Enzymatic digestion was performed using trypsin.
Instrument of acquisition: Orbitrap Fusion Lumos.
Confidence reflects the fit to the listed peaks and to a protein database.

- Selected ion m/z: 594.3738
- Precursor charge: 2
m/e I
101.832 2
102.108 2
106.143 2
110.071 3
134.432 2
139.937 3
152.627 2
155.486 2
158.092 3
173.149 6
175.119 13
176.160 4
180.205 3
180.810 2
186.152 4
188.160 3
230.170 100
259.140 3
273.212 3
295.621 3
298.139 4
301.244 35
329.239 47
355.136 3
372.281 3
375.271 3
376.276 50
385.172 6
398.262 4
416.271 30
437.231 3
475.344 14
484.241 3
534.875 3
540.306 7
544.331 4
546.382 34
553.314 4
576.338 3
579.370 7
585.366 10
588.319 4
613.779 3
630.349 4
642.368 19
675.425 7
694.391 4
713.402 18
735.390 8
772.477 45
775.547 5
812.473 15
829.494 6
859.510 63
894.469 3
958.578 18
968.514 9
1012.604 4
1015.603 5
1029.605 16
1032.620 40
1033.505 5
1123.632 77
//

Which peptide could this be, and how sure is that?
[TMT6plex]-VSPEAVK[TMT6plex] (prob. 99%)

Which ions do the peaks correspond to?
- 230.170: intact tag
- 298.139: internal PEA
- 301.244: a1
- 329.239: b1
- 376.276: y1
- 385.172: internal SPEA
- 398.262: b2-H2O
- 416.271: b2
- 475.344: y2
- 546.382: y3
- 585.366: p-H2O²⁺
- 642.368: b4
- 675.425: y4
- 713.402: b5
- 772.477: y5
- 812.473: b6
- 859.510: y6

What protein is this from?
Protein phosphatase 1A (A0A8C0PCF7), residues 430 to 436 (not unique: other genes encoding it, 1).

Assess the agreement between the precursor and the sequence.
Theoretical m/z = 594.3736, thus error = +0.3 ppm.